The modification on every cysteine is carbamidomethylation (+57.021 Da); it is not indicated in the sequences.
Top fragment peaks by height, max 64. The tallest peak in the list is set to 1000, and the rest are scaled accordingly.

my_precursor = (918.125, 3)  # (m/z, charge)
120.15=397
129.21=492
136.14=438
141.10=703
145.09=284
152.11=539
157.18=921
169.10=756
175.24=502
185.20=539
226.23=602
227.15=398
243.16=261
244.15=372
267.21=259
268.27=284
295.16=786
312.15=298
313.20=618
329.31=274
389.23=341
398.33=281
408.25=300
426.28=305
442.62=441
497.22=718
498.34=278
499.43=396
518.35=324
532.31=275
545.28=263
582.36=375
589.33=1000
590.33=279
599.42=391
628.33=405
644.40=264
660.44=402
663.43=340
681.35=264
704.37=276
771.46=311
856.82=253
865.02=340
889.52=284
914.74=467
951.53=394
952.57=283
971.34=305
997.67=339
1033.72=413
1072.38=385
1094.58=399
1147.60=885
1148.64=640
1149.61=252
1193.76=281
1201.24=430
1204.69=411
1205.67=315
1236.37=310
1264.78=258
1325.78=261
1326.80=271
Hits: {"ALPAGSLAMIVGGHSQDPVCMAAENKK": "99%"}
Modifications: only the fixed ones
Formula: C116H194N34O37S3
Matched intensity: 40%
Bonds covered: 14 of 26
Protein match: Protein UshA (ushA, P07024)
Protein's organism: Escherichia coli
Precursor neutral mass: 2751.353 Da
Stretches of unproven order: A1-L2, A4-S6, G12-D17, P18-V19, C20-M21, N25-K27
Annotated peaks: 157.18 (a2) | 185.20 (b2) | 295.16 (y5++) | 389.23 (y3) | 497.22 (b6) | 498.34 (b6 13C) | 518.35 (y4) | 589.33 (y5) | 590.33 (y5 13C) | 660.44 (y6) | 663.43 (b8-H2O) | 681.35 (b8) | 856.82 (y25+++) | 865.02 (y16++) | 914.74 (y17++) | 951.53 (y8) | 952.57 (y8 13C) | 971.34 (y18++) | 1072.38 (y20++) | 1147.60 (y10) | 1148.64 (y10 13C) | 1236.37 (y24++)

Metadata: Taxon: Escherichia coli. Recorded for this sample: material: cell pellet; medium: Mueller-Hinton II broth; time: overnight culture. Peptides were generated by digestion with trypsin. Instrument = Orbitrap Fusion Lumos; fragmentation = HCD. Low-resolution MS/MS; allow 0.5 m/z on fragment masses.